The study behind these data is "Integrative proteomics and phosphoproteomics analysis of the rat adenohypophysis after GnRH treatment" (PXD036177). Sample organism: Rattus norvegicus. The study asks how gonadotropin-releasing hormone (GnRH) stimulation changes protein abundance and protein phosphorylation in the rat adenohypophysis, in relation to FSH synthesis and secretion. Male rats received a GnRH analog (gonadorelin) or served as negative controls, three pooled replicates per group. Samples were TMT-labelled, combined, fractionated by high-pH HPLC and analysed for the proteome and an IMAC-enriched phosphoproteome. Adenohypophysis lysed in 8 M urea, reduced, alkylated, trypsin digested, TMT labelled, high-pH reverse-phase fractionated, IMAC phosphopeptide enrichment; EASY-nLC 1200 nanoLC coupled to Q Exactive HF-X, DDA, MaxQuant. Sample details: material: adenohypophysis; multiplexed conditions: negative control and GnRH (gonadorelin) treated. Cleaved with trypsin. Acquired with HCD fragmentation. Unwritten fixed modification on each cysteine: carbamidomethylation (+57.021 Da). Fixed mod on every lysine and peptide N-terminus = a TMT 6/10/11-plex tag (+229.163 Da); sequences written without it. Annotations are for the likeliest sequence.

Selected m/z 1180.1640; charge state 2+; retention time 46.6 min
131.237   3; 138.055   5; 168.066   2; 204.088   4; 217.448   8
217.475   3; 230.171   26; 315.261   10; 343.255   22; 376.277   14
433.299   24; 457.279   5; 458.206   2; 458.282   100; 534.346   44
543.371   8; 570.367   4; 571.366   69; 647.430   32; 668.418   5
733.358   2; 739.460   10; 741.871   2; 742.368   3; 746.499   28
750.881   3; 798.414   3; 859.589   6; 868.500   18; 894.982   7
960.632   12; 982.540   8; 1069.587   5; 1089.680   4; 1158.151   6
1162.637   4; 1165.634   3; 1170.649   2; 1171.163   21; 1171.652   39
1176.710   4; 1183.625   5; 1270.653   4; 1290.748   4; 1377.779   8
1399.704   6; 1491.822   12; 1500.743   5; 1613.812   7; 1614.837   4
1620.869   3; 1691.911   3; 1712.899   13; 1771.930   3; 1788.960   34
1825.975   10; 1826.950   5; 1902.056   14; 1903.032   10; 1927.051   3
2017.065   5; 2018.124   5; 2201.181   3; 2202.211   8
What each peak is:
230.171  cleaved tag
315.261  a1
343.255  b1
376.277  y1
433.299  y2
458.282  b2
534.346  y3
543.371  a3
571.366  b3
647.430  y4
668.418  b4
739.460  b5
746.499  y5
859.589  y6
868.500  b6
894.982  y15 2+
960.632  y7
982.540  b7
1069.587  b8
1089.680  y8
1171.163  prec-H2O 2+
1171.652  prec-NH3 2+
1176.710  y9
1183.625  b9
1270.653  b10
1290.748  y10
1377.779  y11
1399.704  b11
1491.822  y12
1500.743  b12
1613.812  b13
1620.869  y13
1691.911  y14
1712.899  b14
1771.930  y15-NH3
1788.960  y15
1825.975  b15
1902.056  y16
1927.051  b16
2017.065  y17
Leading candidate: IDLPAENSNSETIVITGK
Conf.: confident
Mods: only the fixed ones
Precursor mass error: +3.7 ppm
Share of listed intensity explained: 87%
Cleavages seen: 17 of 17
Protein match: Vigilin (Hdlbp, Q9Z1A6)
Location: 615-632
Observed mass: 2358.313 Da
Order not shown by the fragments: none